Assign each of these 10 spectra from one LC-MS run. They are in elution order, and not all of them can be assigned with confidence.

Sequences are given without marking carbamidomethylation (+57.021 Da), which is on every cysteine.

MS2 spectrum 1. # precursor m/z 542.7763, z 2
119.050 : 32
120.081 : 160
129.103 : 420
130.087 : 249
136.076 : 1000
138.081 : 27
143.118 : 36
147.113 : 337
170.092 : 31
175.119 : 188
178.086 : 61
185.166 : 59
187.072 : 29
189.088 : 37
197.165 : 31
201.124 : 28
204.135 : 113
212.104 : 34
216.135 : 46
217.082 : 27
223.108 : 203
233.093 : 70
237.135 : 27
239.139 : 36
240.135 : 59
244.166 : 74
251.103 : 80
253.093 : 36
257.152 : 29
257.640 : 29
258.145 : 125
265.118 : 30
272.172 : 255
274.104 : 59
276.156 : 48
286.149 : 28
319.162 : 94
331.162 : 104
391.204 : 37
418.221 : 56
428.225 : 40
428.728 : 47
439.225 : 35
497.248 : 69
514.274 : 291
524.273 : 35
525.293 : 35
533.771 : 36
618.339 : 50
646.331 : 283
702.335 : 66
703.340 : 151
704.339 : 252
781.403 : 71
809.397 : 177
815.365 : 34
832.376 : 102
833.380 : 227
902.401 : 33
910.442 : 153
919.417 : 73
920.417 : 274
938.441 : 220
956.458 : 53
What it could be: {"FNRVEYEK": 0.55}
Fragment matches: {"y1": 147.11, "y2": 276.16, "y3": 439.23, "b3": 418.22, "b5": 646.33, "b6": 809.40, "b7": 938.44, "y1-H2O": 129.10, "y1-NH3": 130.09, "y2-H2O": 258.15, "a5": 618.34, "a6": 781.40, "a7": 910.44, "parent-H2O^2": 533.77, "immonium F": 120.08, "immonium Y": 136.08}

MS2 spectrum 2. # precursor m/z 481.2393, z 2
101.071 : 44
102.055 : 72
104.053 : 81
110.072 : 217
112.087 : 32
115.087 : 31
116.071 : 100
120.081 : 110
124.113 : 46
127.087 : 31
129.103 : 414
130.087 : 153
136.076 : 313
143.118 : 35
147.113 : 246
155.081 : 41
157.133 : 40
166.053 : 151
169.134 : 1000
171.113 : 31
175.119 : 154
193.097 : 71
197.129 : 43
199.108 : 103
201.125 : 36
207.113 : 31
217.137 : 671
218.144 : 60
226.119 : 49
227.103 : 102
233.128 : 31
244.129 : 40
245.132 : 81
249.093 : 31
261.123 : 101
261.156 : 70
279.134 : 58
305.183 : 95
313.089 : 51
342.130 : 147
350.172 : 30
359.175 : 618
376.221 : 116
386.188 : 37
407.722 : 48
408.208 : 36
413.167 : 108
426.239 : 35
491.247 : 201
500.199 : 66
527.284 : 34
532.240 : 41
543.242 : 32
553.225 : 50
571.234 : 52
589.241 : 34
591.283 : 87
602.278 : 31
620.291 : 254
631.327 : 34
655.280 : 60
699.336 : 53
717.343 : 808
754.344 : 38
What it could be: {"LMPEDASAK": 0.95}
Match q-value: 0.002
Fragment matches: {"y1": 147.11, "y3": 305.18, "y4": 376.22, "y5": 491.25, "y6": 620.29, "y7": 717.34, "y7^2": 359.18, "b2": 245.13, "y1-H2O": 129.10, "y1-NH3": 130.09, "y2-NH3": 201.13, "y6-H2O": 602.28, "y7-H2O": 699.34, "y7-H2O^2": 350.17, "a2": 217.14, "PE-CO internal": 199.11, "PE internal": 227.10, "PED internal": 342.13, "PEDA internal": 413.17, "PEDAS internal": 500.20, "PEDASA internal": 571.23, "immonium E": 102.06, "immonium M": 104.05}

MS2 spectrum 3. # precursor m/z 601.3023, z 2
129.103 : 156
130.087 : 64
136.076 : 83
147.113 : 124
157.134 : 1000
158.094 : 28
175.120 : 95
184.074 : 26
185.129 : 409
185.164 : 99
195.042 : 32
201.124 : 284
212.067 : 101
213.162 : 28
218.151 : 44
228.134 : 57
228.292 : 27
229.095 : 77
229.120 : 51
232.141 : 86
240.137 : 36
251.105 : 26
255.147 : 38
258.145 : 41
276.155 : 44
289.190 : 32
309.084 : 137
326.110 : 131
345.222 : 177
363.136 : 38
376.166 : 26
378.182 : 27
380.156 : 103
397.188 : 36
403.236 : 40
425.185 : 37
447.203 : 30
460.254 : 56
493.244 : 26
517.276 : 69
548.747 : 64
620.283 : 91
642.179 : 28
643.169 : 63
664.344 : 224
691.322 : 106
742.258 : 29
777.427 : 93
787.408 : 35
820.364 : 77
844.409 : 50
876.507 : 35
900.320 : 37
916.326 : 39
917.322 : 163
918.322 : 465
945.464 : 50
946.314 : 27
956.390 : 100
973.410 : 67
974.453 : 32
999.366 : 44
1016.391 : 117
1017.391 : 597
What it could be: unassigned

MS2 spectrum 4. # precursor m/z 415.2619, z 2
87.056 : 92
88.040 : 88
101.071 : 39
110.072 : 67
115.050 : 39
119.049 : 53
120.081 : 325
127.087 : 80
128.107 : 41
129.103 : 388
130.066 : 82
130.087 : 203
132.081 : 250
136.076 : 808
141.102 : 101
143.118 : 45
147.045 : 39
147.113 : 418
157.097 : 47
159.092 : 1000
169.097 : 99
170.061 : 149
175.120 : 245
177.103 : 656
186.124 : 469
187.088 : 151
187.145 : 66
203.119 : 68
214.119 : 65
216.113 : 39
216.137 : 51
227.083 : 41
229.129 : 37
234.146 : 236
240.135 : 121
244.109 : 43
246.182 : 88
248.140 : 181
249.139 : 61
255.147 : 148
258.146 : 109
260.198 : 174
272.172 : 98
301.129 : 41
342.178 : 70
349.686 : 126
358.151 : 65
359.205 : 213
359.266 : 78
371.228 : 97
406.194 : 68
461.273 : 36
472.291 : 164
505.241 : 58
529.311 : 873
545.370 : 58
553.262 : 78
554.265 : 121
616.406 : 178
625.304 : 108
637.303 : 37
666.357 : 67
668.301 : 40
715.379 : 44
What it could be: {"NVASVLVK": 0.80}
Fragment matches: {"y1": 147.11, "y2": 246.18, "y3": 359.27, "y5": 545.37, "y6": 616.41, "b2": 214.12, "y1-H2O": 129.10, "y1-NH3": 130.09, "a1": 87.06, "a2": 186.12}
Likely co-fragmented peptide: GGWGISPR (2+, m/z 415.22): b2 115.05, y1 175.12, y2 272.17, b3 301.13, b4 358.15, y3 359.21, y4 472.29, y5 529.31

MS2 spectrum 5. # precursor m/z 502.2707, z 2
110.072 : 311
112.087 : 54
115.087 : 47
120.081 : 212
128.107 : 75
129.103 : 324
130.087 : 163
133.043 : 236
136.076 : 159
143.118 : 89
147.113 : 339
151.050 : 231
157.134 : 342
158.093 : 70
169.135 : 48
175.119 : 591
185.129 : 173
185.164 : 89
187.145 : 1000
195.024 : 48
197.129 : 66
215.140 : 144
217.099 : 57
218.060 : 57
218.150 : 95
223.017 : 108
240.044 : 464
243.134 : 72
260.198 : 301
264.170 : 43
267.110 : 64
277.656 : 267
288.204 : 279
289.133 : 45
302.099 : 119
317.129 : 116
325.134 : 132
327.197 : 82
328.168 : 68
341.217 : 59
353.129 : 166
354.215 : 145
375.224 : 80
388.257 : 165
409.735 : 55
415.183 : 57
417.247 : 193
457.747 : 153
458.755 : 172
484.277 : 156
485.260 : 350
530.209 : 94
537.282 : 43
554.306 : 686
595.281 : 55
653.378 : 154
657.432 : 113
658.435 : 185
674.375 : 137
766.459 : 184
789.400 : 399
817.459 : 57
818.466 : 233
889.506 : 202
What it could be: {"TLDGELDLK": 0.90}
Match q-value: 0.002
Fragment matches: {"y1": 147.11, "y2": 260.20, "y3": 375.22, "y6": 674.38, "y7": 789.40, "b2": 215.14, "y1-H2O": 129.10, "y1-NH3": 130.09, "b2-H2O": 197.13, "a2": 187.15, "DGE internal": 302.10, "LDGE internal": 415.18}

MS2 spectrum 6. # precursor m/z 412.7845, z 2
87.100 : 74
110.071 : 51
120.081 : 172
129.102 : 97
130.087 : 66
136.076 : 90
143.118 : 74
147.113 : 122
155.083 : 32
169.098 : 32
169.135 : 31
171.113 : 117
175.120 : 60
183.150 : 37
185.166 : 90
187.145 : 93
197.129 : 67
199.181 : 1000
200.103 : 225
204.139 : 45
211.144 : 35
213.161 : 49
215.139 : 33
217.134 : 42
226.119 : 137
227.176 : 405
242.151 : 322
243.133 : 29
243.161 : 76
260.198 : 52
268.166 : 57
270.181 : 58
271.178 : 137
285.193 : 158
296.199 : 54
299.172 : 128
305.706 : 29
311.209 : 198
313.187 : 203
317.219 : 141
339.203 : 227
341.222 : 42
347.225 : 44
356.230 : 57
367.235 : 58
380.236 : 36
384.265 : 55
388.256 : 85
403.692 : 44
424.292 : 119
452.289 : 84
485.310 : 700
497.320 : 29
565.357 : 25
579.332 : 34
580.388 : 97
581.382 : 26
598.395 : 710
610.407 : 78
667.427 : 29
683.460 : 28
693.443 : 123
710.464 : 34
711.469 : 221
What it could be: {"LILPAGIK": 0.98}
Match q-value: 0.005
Fragment matches: {"y1": 147.11, "y2": 260.20, "y3": 317.22, "y4": 388.26, "y5": 485.31, "y5^2": 243.16, "y6": 598.40, "b2": 227.18, "y1-H2O": 129.10, "y1-NH3": 130.09, "a2": 199.18, "GI-CO internal": 143.12, "PA internal": 169.10, "GI internal": 171.11, "LP-CO internal": 183.15, "LP internal": 211.14, "PAG internal": 226.12, "AGI internal": 242.15, "LPAG internal": 339.20}

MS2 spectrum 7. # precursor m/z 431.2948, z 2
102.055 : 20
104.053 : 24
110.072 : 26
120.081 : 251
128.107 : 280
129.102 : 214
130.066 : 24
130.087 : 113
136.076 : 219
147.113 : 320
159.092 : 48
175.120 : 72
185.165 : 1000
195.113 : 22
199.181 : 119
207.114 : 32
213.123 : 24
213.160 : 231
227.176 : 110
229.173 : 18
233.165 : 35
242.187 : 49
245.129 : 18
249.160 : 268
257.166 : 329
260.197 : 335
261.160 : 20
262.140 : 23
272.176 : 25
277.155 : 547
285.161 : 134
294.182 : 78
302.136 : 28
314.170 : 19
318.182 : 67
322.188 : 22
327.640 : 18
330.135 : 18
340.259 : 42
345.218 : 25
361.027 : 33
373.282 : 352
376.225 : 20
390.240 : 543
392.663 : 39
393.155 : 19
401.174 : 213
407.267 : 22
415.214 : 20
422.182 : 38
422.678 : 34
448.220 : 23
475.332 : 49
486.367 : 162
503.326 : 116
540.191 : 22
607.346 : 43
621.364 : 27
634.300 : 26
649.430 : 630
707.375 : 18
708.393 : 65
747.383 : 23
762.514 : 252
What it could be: {"VLYILLK": 0.80, "VIYLLIK": 0.10}
Mass alone cannot separate the I and L versions.
Fragment matches under the best match: {"y1": 147.11, "y2": 260.20, "y3": 373.28, "y4": 486.37, "y5": 649.43, "y6": 762.51, "b2": 213.16, "b3": 376.23, "y1-H2O": 129.10, "y1-NH3": 130.09, "y2-H2O": 242.19, "a2": 185.17, "IL-CO internal": 199.18, "IL internal": 227.18, "LY-CO internal": 249.16, "LY internal": 277.16, "ILL internal": 340.26, "LYI internal": 390.24, "LYIL internal": 503.33, "immonium Y": 136.08}

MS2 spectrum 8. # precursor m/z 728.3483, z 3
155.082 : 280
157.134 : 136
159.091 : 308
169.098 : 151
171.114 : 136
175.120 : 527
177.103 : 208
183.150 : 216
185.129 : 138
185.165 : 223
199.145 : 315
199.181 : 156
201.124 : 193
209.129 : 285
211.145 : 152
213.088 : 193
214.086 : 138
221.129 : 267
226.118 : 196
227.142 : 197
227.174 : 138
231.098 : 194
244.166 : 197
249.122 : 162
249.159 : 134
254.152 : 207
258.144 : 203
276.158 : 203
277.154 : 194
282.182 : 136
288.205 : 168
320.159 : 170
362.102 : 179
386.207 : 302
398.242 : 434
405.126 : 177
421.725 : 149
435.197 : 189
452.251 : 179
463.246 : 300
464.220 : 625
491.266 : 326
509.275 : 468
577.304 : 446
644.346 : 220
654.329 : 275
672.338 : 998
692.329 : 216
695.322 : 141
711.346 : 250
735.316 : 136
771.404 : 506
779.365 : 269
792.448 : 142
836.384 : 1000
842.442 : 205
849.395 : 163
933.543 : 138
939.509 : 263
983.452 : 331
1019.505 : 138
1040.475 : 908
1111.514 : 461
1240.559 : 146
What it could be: no reliable match

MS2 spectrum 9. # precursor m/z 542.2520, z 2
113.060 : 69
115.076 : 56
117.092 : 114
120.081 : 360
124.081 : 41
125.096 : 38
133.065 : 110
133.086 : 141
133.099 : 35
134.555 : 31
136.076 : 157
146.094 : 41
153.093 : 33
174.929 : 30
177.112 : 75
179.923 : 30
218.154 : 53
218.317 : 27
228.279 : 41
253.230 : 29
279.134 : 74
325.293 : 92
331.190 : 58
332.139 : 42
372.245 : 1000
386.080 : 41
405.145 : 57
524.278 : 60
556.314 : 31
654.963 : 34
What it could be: unassigned

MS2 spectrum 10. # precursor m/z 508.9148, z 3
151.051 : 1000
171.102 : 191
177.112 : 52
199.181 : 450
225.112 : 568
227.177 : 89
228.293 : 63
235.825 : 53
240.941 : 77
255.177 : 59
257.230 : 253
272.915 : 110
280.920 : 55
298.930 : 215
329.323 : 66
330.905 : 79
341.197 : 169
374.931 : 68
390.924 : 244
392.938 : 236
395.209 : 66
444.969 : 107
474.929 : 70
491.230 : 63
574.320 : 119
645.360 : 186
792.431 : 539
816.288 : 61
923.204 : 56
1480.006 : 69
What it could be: unassigned

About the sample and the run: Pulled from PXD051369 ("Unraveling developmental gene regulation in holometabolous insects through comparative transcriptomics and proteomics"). Organism(s): Bombyx mori. Experimental condition: material: whole animal; time: pupa, day 3 post-pupation; stage: pupa. Protease used: trypsin. Setup: Orbitrap Exploris 480, HCD.